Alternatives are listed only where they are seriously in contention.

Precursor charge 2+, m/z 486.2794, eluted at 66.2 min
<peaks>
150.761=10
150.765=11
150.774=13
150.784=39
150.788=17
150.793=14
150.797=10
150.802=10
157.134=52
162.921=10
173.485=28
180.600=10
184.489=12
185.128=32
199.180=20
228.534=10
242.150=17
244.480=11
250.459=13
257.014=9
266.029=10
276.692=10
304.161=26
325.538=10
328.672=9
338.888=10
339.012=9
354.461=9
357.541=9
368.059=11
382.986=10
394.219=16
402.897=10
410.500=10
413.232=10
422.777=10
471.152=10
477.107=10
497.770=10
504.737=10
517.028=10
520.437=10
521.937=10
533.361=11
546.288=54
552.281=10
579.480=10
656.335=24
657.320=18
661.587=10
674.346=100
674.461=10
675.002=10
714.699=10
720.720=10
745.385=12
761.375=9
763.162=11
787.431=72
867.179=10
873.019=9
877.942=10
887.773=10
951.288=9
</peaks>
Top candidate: ALIQLEER
Confidence: good, 95%
Mods: none | Theoretical neutral mass: 970.5447 Da | Bond coverage: 4 of 7 | Neutral mass: 970.544 Da | Residues the ladder does not order: A1-L2, L5-E6, E7-R8
Fragment annotation:
ion	m/z
a(2)	157.13
b(2)	185.13
y(2)	304.16
y(5)-18^2+	328.67
y(6)^2+	394.22
y(4)	546.29
y(5)-18	656.34
y(5)-17	657.32
y(5)	674.35
y(6)	787.43

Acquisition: Sampled organism(s): Chlamydomonas reinhardtii. Sample details: material: soluble secretome of mating gametes; extract: SDS-PAGE gel slice, tryptic digest. Protein cleavage by trypsin. Mass spectrometer: Orbitrap Fusion.